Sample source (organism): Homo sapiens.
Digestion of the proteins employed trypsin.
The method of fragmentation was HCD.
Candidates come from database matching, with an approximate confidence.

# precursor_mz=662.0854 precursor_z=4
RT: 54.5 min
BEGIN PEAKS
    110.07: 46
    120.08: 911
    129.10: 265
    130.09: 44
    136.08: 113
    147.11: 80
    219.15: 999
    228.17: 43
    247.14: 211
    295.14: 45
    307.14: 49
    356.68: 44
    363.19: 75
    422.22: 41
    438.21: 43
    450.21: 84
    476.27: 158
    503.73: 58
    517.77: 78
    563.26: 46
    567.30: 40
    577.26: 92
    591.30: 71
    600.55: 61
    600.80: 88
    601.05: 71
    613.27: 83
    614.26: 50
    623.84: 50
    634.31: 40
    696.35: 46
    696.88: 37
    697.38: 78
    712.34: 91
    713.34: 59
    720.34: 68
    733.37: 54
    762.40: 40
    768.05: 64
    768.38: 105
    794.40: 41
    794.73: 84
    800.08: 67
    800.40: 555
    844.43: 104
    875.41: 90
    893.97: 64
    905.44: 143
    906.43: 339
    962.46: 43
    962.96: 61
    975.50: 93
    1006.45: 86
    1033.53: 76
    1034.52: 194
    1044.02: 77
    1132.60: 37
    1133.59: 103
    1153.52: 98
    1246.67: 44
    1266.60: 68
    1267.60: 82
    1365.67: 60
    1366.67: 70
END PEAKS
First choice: FVPSQHYVYMFLVKWQ[Deamidated]DLSEK
Certainty: secure, 99%
Modifications: deamidation on Q16
Formula: C127H181N27O33S
Monoisotopic mass: 2644.3036 Da
Mass error: +3.4 ppm
Intensity explained: 76%
Precursor neutral mass: 2644.312 Da
Stretches of unproven order: F1-V2, S4-Q5, Y9-M10, S19-E20
Fragment ions:
BEGIN PEAKS
    110.07: 46 (H immonium)
    120.08: 911 (F immonium)
    129.10: 265 (y1-H2O)
    130.09: 44 (y1-NH3)
    136.08: 113 (Y immonium)
    147.11: 80 (y1)
    219.15: 999 (a2)
    228.17: 43 (int. VK)
    247.14: 211 (b2)
    295.14: 45 (unknown)
    307.14: 49 (unknown)
    356.68: 44 (unknown)
    363.19: 75 (y3)
    422.22: 41 (unknown)
    438.21: 43 (unknown)
    450.21: 84 (int. PSQH)
    476.27: 158 (y4)
    503.73: 58 (unknown)
    517.77: 78 (y8++)
    563.26: 46 (int. HYVY)
    567.30: 40 (y9++)
    577.26: 92 (unknown)
    591.30: 71 (y5)
    600.55: 61 (y19++++)
    600.80: 88 (y19++++ M+1)
    601.05: 71 (y19++++ M+2)
    613.27: 83 (int. PSQHY)
    614.26: 50 (unknown)
    623.84: 50 (y10++)
    634.31: 40 (unknown)
    696.35: 46 (b6)
    696.88: 37 (unknown)
    697.38: 78 (y11++)
    712.34: 91 (int. PSQHYV)
    713.34: 59 (unknown)
    720.34: 68 (y6)
    733.37: 54 (unknown)
    762.40: 40 (unknown)
    768.05: 64 (y18+++)
    768.38: 105 (y18+++ M+1)
    794.40: 41 (unknown)
    794.73: 84 (unknown)
    800.08: 67 (unknown)
    800.40: 555 (y19+++)
    844.43: 104 (y13++)
    875.41: 90 (unknown)
    893.97: 64 (y14++)
    905.44: 143 (unknown)
    906.43: 339 (y7)
    962.46: 43 (unknown)
    962.96: 61 (unknown)
    975.50: 93 (y15++)
    1006.45: 86 (unknown)
    1033.53: 76 (unknown)
    1034.52: 194 (y8)
    1044.02: 77 (y16++)
    1132.60: 37 (unknown)
    1133.59: 103 (y9)
    1153.52: 98 (unknown)
    1246.67: 44 (y10)
    1266.60: 68 (unknown)
    1267.60: 82 (unknown)
    1365.67: 60 (unknown)
    1366.67: 70 (unknown)
END PEAKS